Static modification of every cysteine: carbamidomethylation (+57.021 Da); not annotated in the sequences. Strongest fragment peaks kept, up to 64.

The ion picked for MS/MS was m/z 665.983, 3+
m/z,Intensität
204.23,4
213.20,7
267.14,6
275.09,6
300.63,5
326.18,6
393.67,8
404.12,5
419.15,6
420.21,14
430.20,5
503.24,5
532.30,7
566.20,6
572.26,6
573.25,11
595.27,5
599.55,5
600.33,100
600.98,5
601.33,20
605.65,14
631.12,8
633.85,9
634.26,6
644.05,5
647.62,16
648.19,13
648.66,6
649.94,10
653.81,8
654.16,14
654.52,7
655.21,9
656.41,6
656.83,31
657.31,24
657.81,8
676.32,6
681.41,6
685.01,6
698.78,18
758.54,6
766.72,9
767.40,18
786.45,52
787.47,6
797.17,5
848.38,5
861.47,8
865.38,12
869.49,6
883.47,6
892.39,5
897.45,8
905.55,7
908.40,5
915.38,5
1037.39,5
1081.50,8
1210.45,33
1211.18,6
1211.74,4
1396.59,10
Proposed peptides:
- VIFNGNGYSEEWPVEAGK (very high, 99%)
Elemental formula: C91H130N22O29; Bonds covered: 11 of 17; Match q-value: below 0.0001; From protein: GS catalytic domain-containing protein (AB1Y20_014018, A0AB34II45); Observed mass: 1994.927 Da
Ion assignments: {"204.23": "y(2)", "275.09": "y(3)", "404.12": "y(4)", "503.24": "y(5)", "600.33": "y(6)", "300.63": "y(6)++", "786.45": "y(7)", "393.67": "y(7)++", "915.38": "y(8)", "566.20": "y(10)++", "647.62": "y(11)++", "676.32": "y(12)++", "892.39": "y(16)++", "213.20": "b(2)", "865.38": "b(8)", "1081.50": "b(10)", "1210.45": "b(11)", "605.65": "b(11)++", "1396.59": "b(12)", "698.78": "b(12)++", "861.47": "b(15)++", "883.47": "y(16)-H2O++", "848.38": "b(8)-NH3", "532.30": "b(10)-H2O++", "787.47": "y(7) isotope"}

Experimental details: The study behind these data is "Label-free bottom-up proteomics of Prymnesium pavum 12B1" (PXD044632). organism=Prymnesium parvum. Recorded for this sample: strain: 12B1; material: lyophilized cell pellet; extract: tryptic peptides (urea/SDS lysate). Proteins were proteolysed with trypsin. Recorded with CID fragmentation (instrument: Orbitrap Fusion). Fragment tolerance: 0.5 m/z.